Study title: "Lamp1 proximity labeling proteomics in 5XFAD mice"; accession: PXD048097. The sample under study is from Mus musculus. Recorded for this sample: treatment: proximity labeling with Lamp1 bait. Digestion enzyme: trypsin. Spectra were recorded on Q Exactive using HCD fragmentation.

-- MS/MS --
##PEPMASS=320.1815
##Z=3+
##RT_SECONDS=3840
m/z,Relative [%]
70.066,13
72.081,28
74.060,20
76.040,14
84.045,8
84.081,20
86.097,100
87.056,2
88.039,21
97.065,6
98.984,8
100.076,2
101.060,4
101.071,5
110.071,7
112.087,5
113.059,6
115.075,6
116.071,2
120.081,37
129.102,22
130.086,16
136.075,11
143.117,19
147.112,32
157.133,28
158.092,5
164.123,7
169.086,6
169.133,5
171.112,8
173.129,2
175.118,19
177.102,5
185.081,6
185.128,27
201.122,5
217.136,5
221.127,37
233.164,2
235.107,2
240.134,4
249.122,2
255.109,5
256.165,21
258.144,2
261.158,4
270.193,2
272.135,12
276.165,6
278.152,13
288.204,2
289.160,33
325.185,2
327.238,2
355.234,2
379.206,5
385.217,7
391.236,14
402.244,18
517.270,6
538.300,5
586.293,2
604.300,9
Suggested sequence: ALAVSDLNR - 99%
Formula: C40H71N13O14
Precursor error: -1.7 ppm
Matched intensity: 50%
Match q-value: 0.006
Neutral mass: 957.523 Da
Order not shown by the fragments: A1-L2
Fragment assignments: 175.12 y1, 289.16 y2, 402.24 y3, 517.27 y4, 604.30 y5, 185.13 b2, 256.17 b3, 355.23 b4, 158.09 y1-NH3, 272.14 y2-NH3, 385.22 y3-NH3, 586.29 y5-H2O, 157.13 a2, 327.24 a4, 143.12 internal-AV-CO, 171.11 internal-AV, 240.13 internal-AVS-H2O, 258.14 internal-AVS, 72.08 imm. V, 86.10 imm. L/I, 87.06 imm. N, 88.04 imm. D, 112.09 imm. R-NH3